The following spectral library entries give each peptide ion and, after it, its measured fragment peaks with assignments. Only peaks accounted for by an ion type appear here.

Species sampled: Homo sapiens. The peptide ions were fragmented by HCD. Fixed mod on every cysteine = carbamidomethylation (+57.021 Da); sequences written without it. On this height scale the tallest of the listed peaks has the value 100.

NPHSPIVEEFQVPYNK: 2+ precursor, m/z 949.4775
<pre>
110.072[36] [imm. H]
120.081[6] [imm. F]
129.103[10] [y1-H2O]
130.086[6] [y1-NH3]
147.113[7] [y1]
184.108[5] [a2]
197.103[8] [internal HS-CO]
225.098[72] [internal HS]
235.118[8] [internal PH]
261.123[5] [internal PY]
261.155[20] [y2]
331.151[25] [b3-H2O]
332.135[6] [b3-NH3]
349.161[17] [b3]
375.166[10] [internal PYN]
418.183[8] [b4-H2O]
419.168[5] [b4-NH3]
436.193[14] [b4]
504.244[11] [y4-NH3]
521.272[100] [y4]
620.339[10] [y5]
834.921[21] [y14-H2O 2+]
843.927[37] [y14 2+]
895.465[6] [y7]
940.472[6] [prec-H2O 2+]
1024.512[6] [y8]
1153.548[10] [y9]
1278.614[6] [b11]
1360.658[6] [b12-NH3]
1377.675[14] [b12]
1462.756[54] [y12]
1549.791[18] [y13]
</pre>
Posterior probability: 0.99

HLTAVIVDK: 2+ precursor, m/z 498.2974
<pre>
110.072[100] [imm. H]
129.102[36] [y1-H2O]
130.086[23] [y1-NH3]
147.113[41] [y1]
223.155[64] [a2]
251.150[65] [b2]
262.139[43] [y2]
272.160[13] [internal TAV]
361.208[21] [y3]
385.244[14] [internal LTAV]
423.235[8] [b4]
474.290[7] [y4]
489.292[7] [prec-H2O 2+]
522.303[33] [b5]
617.374[6] [b6-H2O]
635.388[22] [b6]
745.445[43] [y7]
858.529[16] [y8]
</pre>
Posterior probability: 0.99

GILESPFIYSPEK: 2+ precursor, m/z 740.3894
<pre>
120.081[100] [imm. F]
129.102[17] [y1-H2O]
130.086[8] [y1-NH3]
136.076[31] [imm. Y]
143.118[69] [a2]
147.113[20] [y1]
171.113[51] [b2]
215.139[16] [internal LE-CO]
243.134[27] [internal LE]
258.145[7] [y2-H2O]
284.197[22] [b3]
330.166[9] [internal LES]
373.208[26] [y3]
460.240[25] [y4]
490.758[11] [y8 2+]
623.304[21] [y5]
736.388[12] [y6]
883.463[9] [y7]
980.509[52] [y8]
1067.543[50] [y9]
1196.585[31] [y10]
1309.668[20] [y11]
</pre>
Posterior probability: 0.99

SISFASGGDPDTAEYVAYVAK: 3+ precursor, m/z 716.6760
<pre>
120.081[34] [imm. F]
129.102[13] [y1-H2O]
136.076[73] [imm. Y]
147.113[17] [y1]
173.128[100] [a2]
201.087[24] [internal AE]
201.123[54] [b2]
207.113[26] [internal SF-CO]
213.087[27] [internal DP]
218.150[34] [y2]
235.108[30] [internal SF]
270.144[24] [b3-H2O]
288.156[18] [b3]
296.123[16] [internal PDT-H2O]
306.144[17] [internal SFA]
314.134[16] [internal PDT]
317.109[25] [internal SGGD]
317.218[29] [y3]
334.176[24] [internal YVA]
417.212[20] [b4-H2O]
480.281[44] [y4]
488.250[16] [b5-H2O]
506.262[14] [b5]
551.319[69] [y5]
650.388[58] [y6]
654.826[24] [y12-H2O 2+]
663.830[22] [y12 2+]
813.450[77] [y7]
822.361[22] [b9]
942.493[59] [y8]
1013.533[30] [y9]
1114.581[19] [y10]
1326.659[20] [y12]
</pre>
Posterior probability: 0.99

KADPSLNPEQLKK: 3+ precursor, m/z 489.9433
<pre>
129.102[100] [y1-H2O]
130.086[28] [y1-NH3]
147.113[30] [y1]
167.081[14] [internal PS-H2O]
183.112[6] [b2-NH3]
185.092[15] [internal PS]
199.108[31] [internal PE-CO]
200.139[6] [b2]
227.102[32] [internal PE]
242.186[11] [internal LK]
275.208[11] [y2]
297.155[12] [b3-H2O]
298.139[17] [b3-NH3]
315.167[41] [b3]
355.161[68] [internal PEQ]
371.726[32] [y6 2+]
395.196[11] [b4-NH3]
412.220[18] [b4]
468.245[31] [internal PEQL]
481.240[50] [b5-H2O]
498.339[12] [y4-H2O]
499.252[54] [b5]
499.326[11] [y4-NH3]
516.349[13] [y4]
577.332[13] [y10 2+]
594.322[14] [b6-H2O]
596.340[19] [internal PEQLK]
612.338[41] [b6]
645.395[17] [y5]
709.353[14] [b7-NH3]
726.374[21] [b7]
742.447[76] [y6]
856.482[10] [y7]
</pre>
Posterior probability: 0.99